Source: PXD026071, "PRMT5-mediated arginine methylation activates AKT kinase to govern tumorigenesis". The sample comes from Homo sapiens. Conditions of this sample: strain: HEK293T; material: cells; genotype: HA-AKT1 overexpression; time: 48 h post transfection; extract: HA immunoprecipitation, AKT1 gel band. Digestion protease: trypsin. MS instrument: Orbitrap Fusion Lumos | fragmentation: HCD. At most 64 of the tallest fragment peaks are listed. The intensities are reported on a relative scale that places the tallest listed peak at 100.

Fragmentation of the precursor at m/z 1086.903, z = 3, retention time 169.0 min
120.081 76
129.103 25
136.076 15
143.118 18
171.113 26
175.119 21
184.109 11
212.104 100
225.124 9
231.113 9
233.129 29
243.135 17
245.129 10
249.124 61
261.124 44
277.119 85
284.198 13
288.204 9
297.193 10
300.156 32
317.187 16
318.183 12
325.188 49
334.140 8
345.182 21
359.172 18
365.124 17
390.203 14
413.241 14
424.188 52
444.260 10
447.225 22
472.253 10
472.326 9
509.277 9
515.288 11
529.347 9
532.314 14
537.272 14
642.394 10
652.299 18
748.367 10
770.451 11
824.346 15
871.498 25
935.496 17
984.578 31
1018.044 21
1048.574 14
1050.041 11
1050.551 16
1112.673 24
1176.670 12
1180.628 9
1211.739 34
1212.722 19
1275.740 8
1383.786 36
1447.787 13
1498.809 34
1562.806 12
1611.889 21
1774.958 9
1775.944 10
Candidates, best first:
- FELGLEFPNLPYYIDGDVKLTQSM[+15.9949]AIIR (90%)
PTMs: oxidation on M24; Elemental formula: C151H232N34O44S; Calculated monoisotopic mass: 3257.6682 Da; Share of listed intensity explained: 62%; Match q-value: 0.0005; Measured neutral mass: 3257.687 Da
Fragment matches: F immonium (120.081); Y immonium (136.076); y(1)+ (175.119); a(2)+ (249.124); b(2)+ (277.119); internal-LGL (284.198); y(2)+ (288.204); internal-ELG (300.156); internal-PNL (325.188); y(6)-NH3++ (345.182); internal-FPN (359.172); b(3)+ (390.203); internal-ELGL (413.241); internal-PYY (424.188); b(4)+ (447.225); internal-FPNL (472.253); y(4)+ (472.326); internal-LPYY (537.272); y(6)-CH4SO+ (642.394); internal-PYYID (652.299); internal-PNLPYY (748.367); y(7)-CH4SO+ (770.451); y(8)-CH4SO+ (871.498); y(8)+ (935.496); y(9)-CH4SO+ (984.578); y(18)-CH4SO++ (1018.044); y(9)+ (1048.574); y(18)++ (1050.041); y(18)++ isotope (1050.551); y(10)-CH4SO+ (1112.673); y(10)+ (1176.670); y(11)-CH4SO+ (1211.739); y(11)+ (1275.740); y(13)-CH4SO+ (1383.786); y(13)+ (1447.787); y(14)+ (1562.806); y(16)-CH4SO+ (1774.958)